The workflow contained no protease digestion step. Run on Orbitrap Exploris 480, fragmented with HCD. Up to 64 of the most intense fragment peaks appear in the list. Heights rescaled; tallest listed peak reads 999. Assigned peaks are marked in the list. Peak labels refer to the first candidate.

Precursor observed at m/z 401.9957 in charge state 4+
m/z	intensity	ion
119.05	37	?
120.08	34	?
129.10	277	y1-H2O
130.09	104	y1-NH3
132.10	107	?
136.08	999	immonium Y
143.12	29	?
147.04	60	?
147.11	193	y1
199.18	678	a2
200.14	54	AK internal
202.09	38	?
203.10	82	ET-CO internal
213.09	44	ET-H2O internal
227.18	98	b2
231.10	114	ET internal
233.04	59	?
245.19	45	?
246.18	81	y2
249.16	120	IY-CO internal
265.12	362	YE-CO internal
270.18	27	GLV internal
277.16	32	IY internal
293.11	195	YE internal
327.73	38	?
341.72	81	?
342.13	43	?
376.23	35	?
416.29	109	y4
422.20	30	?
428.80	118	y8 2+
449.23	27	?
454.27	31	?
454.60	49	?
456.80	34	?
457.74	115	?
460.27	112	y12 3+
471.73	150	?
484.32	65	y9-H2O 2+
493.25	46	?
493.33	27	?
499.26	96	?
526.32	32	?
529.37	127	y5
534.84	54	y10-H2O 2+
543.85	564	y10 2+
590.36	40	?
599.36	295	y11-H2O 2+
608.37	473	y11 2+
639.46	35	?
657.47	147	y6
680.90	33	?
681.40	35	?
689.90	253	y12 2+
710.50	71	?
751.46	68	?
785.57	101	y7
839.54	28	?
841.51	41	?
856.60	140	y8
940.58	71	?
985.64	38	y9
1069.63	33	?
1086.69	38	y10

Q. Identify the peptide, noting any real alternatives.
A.
#1 LIYETEAKKIGLVK - very high

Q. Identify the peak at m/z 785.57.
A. The peak at m/z 785.57 comes from y7, that is, the last 7 residues (KKIGLVK), charge 1+.